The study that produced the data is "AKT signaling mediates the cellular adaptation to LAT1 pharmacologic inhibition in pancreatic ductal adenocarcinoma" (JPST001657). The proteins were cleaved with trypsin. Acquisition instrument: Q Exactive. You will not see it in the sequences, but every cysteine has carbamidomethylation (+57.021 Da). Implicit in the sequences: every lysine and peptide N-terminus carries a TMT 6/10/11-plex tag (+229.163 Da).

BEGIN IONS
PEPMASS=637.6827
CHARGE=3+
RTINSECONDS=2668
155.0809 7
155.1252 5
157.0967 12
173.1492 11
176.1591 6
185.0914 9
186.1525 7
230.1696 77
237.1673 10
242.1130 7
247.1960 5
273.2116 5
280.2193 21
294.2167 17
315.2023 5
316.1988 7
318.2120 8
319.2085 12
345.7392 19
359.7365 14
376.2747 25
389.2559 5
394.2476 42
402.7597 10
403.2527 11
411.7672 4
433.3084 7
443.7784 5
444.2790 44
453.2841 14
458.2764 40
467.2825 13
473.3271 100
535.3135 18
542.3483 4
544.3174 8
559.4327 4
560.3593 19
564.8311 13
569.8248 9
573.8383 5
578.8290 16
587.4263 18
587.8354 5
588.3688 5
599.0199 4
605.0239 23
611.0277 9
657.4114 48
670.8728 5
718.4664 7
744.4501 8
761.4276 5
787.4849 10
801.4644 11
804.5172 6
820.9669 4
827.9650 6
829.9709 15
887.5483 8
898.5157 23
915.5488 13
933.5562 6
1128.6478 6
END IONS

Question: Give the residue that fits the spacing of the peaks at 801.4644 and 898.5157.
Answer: The observed gap, 97.0513, agrees with the residue mass of proline (P), 97.0528.

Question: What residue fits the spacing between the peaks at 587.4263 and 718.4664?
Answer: With a residue mass of 131.0405, methionine (M) matches the gap of 131.0401.

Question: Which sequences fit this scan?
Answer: KMS(ph)QPGSPSPK
Match probability: 99%

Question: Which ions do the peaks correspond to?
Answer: 155.0809: internal PG | 157.0967: internal SP-CO | 185.0914: internal SP | 230.1696: tag ion | 237.1673: y2++ | 242.1130: internal PGS | 294.2167: b1++ | 359.7365: b2++ | 376.2747: y1 | 394.2476: b3-H3PO4++ | 458.2764: b4-H3PO4++ | 473.3271: y2 | 535.3135: b6-H3PO4++ | 542.3483: y3-H2O | 559.4327: a1 | 560.3593: y3 | 578.8290: b7-H3PO4++ | 587.4263: b1 | 605.0239: parent-H3PO4+++ | 657.4114: y4 | 670.8728: b9-H3PO4++ | 718.4664: b2 | 744.4501: y5 | 787.4849: b3-H3PO4 | 801.4644: y6 | 898.5157: y7 | 915.5488: b4-H3PO4

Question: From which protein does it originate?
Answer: Chromodomain-helicase-DNA-binding protein 4 (CHD4, Q14839), residues 1529 to 1539.

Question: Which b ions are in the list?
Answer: b1 and b2.

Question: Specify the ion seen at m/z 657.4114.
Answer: For m/z 657.4114, the assignment is y4: the last 4 residues (PSPK), charge 1+.